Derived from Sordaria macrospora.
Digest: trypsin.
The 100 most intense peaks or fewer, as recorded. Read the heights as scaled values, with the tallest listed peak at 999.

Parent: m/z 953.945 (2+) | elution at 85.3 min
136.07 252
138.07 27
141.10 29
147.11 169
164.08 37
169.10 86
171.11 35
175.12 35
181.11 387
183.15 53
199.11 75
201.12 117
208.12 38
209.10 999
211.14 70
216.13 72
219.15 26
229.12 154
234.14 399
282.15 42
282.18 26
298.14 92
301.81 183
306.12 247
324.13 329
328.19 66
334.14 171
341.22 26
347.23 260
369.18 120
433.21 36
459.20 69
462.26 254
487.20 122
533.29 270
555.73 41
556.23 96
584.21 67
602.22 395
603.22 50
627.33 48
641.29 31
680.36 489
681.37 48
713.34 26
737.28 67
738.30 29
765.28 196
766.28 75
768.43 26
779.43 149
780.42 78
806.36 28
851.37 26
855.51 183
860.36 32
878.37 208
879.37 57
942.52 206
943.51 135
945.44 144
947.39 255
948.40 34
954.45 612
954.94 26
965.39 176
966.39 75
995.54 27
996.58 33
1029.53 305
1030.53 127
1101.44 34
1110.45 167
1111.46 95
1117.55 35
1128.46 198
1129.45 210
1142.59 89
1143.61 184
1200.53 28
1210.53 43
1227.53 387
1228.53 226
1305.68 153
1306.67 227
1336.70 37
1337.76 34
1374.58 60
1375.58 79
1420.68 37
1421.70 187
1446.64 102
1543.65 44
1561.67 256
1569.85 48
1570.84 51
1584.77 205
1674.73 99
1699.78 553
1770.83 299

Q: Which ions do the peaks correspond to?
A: 147.11 [y1 +K], 234.14 [y2 +S], 347.23 [y3 +L], 462.26 [y4 +D], 533.29 [y5 +A], 680.36 [y6 +F], 779.43 [y7 +V], 1029.53 [y9 +SY], 1142.59 [y10 +L], 1305.68 [y11 +Y], 1420.68 [y12 +D], 209.10 [b2 +HA], 324.13 [b3 +D], 487.20 [b4 +Y], 602.22 [b5 +D], 765.28 [b6 +Y], 878.37 [b7 +L], 965.39 [b8 +S], 1128.46 [b9 +Y], 1227.53 [b10 +V], 216.13 [y2-H2O], 306.12 [b3-H2O], 584.21 [b5-H2O], 860.36 [b7-H2O], 947.39 [b8-H2O], 1110.45 [b9-H2O], 555.73 [b9-H2O++], 181.11 [a2], 459.20 [a4], 945.44 [parent-NH3++], 201.12 [int(LS)], 229.12 [int(DL)], 334.14 [int(FAD)], 433.21 [int(VFAD)], 603.22 [b5 M+1], 681.37 [y6 M+1], 766.28 [b6 M+1], 879.37 [b7 M+1], 948.40 [b8-H2O M+1], 966.39 [b8 M+1], 1030.53 [y9 M+1], 1111.46 [b9-H2O M+1], 1228.53 [b10 M+1]

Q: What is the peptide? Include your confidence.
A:
- HADYDYLSYVFADLSK (confidence 0.99)

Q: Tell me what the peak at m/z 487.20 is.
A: The signal at m/z 487.20 corresponds to b4, namely the first 4 residues (HADY), charge 1+.

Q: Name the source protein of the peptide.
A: Protein HGH1 homolog (SMACR_00897, A0A8S8ZRK9), residues 157 to 172.